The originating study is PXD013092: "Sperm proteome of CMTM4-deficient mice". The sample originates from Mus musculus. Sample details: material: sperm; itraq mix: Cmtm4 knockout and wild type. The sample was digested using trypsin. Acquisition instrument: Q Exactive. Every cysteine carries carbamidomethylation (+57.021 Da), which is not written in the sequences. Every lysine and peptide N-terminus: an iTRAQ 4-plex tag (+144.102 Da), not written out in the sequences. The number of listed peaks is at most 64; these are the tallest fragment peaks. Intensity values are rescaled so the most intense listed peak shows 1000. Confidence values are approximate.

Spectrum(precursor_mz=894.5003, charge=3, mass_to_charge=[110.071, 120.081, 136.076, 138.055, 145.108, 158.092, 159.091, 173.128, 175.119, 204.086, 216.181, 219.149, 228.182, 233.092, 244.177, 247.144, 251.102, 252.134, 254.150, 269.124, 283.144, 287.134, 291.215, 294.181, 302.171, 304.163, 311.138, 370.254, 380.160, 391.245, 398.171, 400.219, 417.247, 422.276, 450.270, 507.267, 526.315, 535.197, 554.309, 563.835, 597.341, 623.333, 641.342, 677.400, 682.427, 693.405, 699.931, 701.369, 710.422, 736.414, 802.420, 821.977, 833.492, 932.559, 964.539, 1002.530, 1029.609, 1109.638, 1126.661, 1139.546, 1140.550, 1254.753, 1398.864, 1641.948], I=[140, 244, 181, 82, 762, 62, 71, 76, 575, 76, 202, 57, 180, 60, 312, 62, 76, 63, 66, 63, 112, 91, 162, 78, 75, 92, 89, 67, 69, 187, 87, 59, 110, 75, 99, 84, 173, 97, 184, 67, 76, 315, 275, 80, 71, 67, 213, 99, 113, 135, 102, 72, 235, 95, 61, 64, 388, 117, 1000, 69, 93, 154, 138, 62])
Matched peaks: 175.119 (y1) | 304.163 (y2) | 417.247 (y3) | 677.400 (y5) | 833.492 (y7) | 932.559 (y8) | 1029.609 (y9) | 1126.661 (y10) | 563.835 (y10^2+) | 1398.864 (y11) | 699.931 (y11^2+) | 1641.948 (y14) | 964.539 (y17^2+) | 244.177 (b1) | 391.245 (b2) | 554.309 (b3) | 641.342 (b4) | 158.092 (y1-NH3) | 287.134 (y2-NH3) | 400.219 (y3-NH3) | 1109.638 (y10-NH3) | 623.333 (b4-H2O) | 736.414 (b5-H2O) | 216.181 (a1) | 526.315 (a3) | 219.149 (internal-VF-CO) | 233.092 (internal-YS-H2O) | 247.144 (internal-VF) | 251.102 (internal-YS) | 254.150 (internal-PVG) | 283.144 (internal-FY-CO) | 294.181 (internal-PPV) | 302.171 (internal-SIT) | 311.138 (internal-FY) | 380.160 (internal-FYS-H2O) | 398.171 (internal-FYS) | 450.270 (internal-PPVGV) | 597.341 (internal-PPVGVF) | 120.081 (imm. F) | 136.076 (imm. Y) | 145.108 (whole tag)
Best match: VFYSITGQGADKPPVGVFIIER
Confidence in the match: 99%
Monoisotopic mass: 2680.4832 Da; Precursor mass error: -1.5 ppm; Bonds covered: 15 of 21; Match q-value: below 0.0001; Protein: Cadherin-1 (Cdh1, P09803); Neutral mass: 2680.479 Da